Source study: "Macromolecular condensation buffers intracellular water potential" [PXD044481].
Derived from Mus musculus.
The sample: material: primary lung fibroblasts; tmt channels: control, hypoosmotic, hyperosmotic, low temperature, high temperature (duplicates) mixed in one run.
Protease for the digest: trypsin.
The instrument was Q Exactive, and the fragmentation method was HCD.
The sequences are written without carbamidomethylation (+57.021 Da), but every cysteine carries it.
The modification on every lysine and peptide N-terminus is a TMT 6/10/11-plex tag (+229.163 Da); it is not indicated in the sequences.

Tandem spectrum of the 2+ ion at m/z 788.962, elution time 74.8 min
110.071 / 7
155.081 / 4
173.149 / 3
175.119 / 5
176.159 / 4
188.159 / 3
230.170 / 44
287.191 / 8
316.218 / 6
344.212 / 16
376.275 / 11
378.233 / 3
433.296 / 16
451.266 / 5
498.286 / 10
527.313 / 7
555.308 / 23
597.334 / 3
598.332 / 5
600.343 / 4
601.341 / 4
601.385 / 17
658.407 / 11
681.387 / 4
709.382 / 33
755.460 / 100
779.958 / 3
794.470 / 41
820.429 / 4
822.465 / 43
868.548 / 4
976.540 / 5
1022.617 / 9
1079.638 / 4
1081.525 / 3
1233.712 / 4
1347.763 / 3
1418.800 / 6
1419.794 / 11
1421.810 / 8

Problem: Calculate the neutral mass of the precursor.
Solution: Neutral mass: 1575.909 Da; formula: (m/z − 1.00728) × 2.

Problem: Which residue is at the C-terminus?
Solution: It is lysine (K).

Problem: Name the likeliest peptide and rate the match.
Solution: GGPGGPGLPGPAGK (99%)

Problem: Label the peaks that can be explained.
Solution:
y6 755.460
intact tag 230.170
b8 822.465
a8 794.470
b7 709.382
b5 555.308
y4 601.385
b2 344.212
y2 433.296
y5 658.407
y1 376.275
b4 498.286
y9 1022.617
b1 287.191
a5 527.313
a2 316.218
b10 976.540
a7 681.387
int. GP 155.081
y10 1079.638
y12 1233.712
y7 868.548
p-18^2 779.958

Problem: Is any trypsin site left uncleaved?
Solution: There are none.

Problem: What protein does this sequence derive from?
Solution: Collagen alpha-1(III) chain (Col3a1, P08121), residues 596 to 609.

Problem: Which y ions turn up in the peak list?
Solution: y1, y2, y4, y5, y6, y7, y9, y10 and y12.